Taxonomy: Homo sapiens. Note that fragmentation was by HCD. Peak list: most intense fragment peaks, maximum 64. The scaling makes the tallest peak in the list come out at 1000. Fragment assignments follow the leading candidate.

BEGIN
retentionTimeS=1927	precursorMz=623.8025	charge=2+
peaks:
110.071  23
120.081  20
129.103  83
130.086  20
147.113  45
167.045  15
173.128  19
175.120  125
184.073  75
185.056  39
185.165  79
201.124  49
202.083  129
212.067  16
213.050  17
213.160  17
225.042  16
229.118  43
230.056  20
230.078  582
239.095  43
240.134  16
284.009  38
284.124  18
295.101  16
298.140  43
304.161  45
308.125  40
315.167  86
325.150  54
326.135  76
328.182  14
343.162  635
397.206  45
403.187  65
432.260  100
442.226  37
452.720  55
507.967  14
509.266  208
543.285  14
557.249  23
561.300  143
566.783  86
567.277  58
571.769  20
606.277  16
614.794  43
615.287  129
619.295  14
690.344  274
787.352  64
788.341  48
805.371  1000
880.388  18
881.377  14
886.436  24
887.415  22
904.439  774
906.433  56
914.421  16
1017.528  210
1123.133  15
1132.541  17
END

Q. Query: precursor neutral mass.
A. 1245.590 Da, obtained as 2 × (m/z − 1.00728).

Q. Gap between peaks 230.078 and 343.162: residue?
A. The distance between the peaks is 113.084, which fits the residue mass of leucine or isoleucine (L/I), 113.084.

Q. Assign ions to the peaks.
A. y(1) +R = 175.120 | y(2) +E = 304.161 | y(3) +K = 432.260 | y(4) +E = 561.300 | y(5) +E = 690.344 | y(6) +D = 805.371 | y(6)++ = 403.187 | y(7) +V = 904.439 | y(7)++ = 452.720 | y(8) +L = 1017.528 | y(8)++ = 509.266 | y(9) +D = 1132.541 | y(9)++ = 566.783 | b(2) +ND = 230.078 | b(3) +L = 343.162 | b(4) +V = 442.226 | b(5) +D = 557.249 | y(4)-H2O = 543.285 | y(6)-H2O = 787.352 | y(6)-NH3 = 788.341 | y(7)-H2O = 886.436 | y(7)-NH3 = 887.415 | b(2)-H2O = 212.067 | b(2)-NH3 = 213.050 | b(3)-H2O = 325.150 | b(3)-NH3 = 326.135 | a(2) = 202.083 | a(3) = 315.167 | p-H2O++ = 614.794 | p-NH3++ = 615.287 | internal-LV-CO = 185.165 | internal-DL-CO = 201.124 | internal-LV = 213.160 | internal-DL = 229.118

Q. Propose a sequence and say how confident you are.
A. NDLVDEEKER (confident)

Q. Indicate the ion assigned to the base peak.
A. mz=805.371; ion=y(6); description=the last 6 residues (DEEKER), charge 1+